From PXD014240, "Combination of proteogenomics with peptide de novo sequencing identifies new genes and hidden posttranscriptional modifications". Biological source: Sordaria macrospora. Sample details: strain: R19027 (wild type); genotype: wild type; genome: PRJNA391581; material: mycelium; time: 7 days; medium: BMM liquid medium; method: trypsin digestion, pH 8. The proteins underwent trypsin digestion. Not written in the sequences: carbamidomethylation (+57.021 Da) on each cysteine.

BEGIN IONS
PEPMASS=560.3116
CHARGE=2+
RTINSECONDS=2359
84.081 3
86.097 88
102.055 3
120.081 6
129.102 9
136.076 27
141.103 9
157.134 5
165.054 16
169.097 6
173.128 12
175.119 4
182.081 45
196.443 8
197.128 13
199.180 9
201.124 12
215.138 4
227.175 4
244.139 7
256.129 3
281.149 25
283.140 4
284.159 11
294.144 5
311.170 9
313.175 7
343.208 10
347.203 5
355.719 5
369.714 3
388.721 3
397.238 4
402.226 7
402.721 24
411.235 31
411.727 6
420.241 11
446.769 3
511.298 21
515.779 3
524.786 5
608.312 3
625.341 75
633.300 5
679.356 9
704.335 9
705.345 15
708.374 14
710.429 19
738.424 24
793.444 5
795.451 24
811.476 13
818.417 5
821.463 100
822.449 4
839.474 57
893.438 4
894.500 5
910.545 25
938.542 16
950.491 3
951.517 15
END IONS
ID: SRVPANLTVY, high
Mass error: +0.2 ppm | Explained intensity: 72% | Cleavages seen: 7 of 9 | Taxon: Sordaria macrospora | Observed mass: 1118.609 Da | Order not shown by the fragments: S1-R2, P4-A5
Ions assigned:
immonium L/I	86.10
immonium Y	136.08
int PA-CO	141.10
int PA	169.10
int TV-CO	173.13
y1	182.08
int VP	197.13
int TV	201.12
int LT	215.14
b2	244.14
y2	281.15
int PAN	283.14
b6^2	313.18
b3	343.21
b7^2	369.71
b8-H2O^2	411.24
b8-NH3^2	411.73
b8^2	420.24
b5	511.30
b6-NH3	608.31
b6	625.34
a7	710.43
b7	738.42
a8	811.48
b8-H2O	821.46
b8-NH3	822.45
b8	839.47
a9	910.55
b9	938.54